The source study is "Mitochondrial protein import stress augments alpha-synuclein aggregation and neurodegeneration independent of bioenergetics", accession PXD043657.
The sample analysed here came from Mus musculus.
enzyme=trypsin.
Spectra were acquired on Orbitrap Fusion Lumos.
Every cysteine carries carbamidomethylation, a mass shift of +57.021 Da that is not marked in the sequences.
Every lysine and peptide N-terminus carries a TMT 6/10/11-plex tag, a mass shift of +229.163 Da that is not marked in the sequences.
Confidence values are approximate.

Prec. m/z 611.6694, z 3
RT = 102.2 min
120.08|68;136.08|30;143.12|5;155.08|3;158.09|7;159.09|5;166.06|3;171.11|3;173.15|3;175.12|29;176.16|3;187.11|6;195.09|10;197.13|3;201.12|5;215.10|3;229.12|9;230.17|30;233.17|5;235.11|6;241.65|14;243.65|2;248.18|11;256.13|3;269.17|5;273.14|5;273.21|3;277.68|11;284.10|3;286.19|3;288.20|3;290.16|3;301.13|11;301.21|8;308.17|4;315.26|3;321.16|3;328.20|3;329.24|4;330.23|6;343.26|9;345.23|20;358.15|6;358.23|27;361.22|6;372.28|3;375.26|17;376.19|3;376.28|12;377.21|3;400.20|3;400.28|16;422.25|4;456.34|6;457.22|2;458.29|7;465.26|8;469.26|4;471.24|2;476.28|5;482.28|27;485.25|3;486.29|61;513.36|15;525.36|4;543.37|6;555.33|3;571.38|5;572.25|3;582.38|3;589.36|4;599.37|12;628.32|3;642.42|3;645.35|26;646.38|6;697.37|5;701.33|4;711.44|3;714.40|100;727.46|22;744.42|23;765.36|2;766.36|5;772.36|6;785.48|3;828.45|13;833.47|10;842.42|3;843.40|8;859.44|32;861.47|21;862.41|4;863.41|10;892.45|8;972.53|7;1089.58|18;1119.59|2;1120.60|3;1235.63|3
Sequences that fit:
- QQIDFLDVYHGLR (firm)
PTMs: only the fixed ones; Molecular formula: C81[13C]4H130N21[15N]O23; Precursor mass error: +4.4 ppm; Matched intensity: 69%; Cleavages seen: 12 of 12; Source protein: LETM1 domain-containing protein 1 (Letmd1, Q924L1); Species: Mus musculus
Interpreted peaks: imm(F) at 120.08; imm(Y) at 136.08; internal GL-CO at 143.12; y1-NH3 at 158.09; internal GL at 171.11; y1 at 175.12; internal DV-CO at 187.11; internal HG at 195.09; internal ID-CO at 201.12; internal DV at 215.10; internal ID at 229.12; whole tag at 230.17; y4++ at 241.65; internal YH-CO at 273.14; y2 at 288.20; internal YH at 301.13; internal HGL at 308.17; y3-NH3 at 328.20; a1 at 330.23; y3 at 345.23; internal YHG at 358.15; b1 at 358.23; internal IDF at 376.19; internal VYH at 400.20; internal VYHG at 457.22; a2 at 458.29; y4-NH3 at 465.26; b2-NH3 at 469.26; internal YHGL at 471.24; y4 at 482.28; b2 at 486.29; a3 at 571.38; b3 at 599.37; y5-NH3 at 628.32; y5 at 645.35; b4-NH3 at 697.37; b4 at 714.40; y6 at 744.42; a5 at 833.47; y7-NH3 at 842.42; y7 at 859.44; b5 at 861.47; y8 at 972.53; b7 at 1089.58; y9 at 1119.59; y9 13C at 1120.60
Probably co-isolated: M(+15.99)VIGMDVAASEFYR (3+, m/z 611.98): b2 at 476.28; y3 at 485.25; b3 at 589.36; b4 at 646.38; y5 at 701.33; y6 at 772.36; y7 at 843.40; b6 at 892.45